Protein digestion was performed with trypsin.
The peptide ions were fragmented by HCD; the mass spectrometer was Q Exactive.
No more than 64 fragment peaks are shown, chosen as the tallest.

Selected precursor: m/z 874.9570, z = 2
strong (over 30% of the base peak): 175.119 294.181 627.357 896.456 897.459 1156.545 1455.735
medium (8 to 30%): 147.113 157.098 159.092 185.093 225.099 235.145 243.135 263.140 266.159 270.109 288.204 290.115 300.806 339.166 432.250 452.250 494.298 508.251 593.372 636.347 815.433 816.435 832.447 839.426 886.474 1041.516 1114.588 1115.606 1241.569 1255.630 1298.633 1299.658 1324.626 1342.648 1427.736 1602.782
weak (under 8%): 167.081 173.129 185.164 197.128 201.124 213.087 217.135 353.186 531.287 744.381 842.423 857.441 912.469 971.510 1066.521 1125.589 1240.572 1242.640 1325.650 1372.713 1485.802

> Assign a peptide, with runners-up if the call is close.
IERELAEAEDVSIFK
Match confidence: very high, 99%
Could also be: none

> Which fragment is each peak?
y1	147.113
y2	294.181
y4	494.298
y5	593.372
b2	243.135
b8	912.469
b9	1041.516
b10	1156.545
b11	1255.630
b12	1342.648
b13	1455.735
b14	1602.782
b12-H2O	1324.626
a13	1427.736

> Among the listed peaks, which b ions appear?
b2, b8, b9, b10, b11, b12, b13 and b14.

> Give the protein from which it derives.
ATP synthase F(0) complex subunit e, mitochondrial (Atp5me, P29419), residues 57 to 71 (shared; other genes: 1).

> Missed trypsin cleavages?
Total missed: 1 (after R3).